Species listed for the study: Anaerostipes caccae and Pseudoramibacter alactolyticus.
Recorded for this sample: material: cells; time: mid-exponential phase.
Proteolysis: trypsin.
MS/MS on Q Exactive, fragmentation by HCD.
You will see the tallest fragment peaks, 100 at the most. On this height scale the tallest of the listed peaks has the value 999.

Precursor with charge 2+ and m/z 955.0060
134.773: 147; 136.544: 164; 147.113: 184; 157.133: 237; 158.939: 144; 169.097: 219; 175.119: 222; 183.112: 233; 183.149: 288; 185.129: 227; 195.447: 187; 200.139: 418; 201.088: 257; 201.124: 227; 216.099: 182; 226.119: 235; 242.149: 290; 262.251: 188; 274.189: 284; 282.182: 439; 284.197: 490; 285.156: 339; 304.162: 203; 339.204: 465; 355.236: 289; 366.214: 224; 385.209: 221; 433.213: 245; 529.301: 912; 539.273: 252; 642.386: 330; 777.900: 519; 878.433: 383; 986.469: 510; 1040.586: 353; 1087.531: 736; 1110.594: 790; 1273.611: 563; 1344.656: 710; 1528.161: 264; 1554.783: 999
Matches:
  LGIAPIAWTNDDLPDLGK 99%
PTMs: none
Mass error: -1.0 ppm
Matched intensity: 57%
Cleavages seen: 9 of 17
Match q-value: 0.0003
From protein: Inosose dehydratase (iolE, B0MFL3)
Residues: 9-26
Fragment matches: 147.113 [y1], 157.133 [internal IA-CO], 169.097 [internal AP], 185.129 [internal IA], 216.099 [internal TN], 242.149 [internal GIA], 282.182 [internal IAP], 284.197 [b3], 339.204 [internal GIAP], 355.236 [b4], 529.301 [y5], 642.386 [y6], 777.900 [y14^2+], 986.469 [y9], 1087.531 [y10], 1273.611 [y11], 1344.656 [y12], 1554.783 [y14]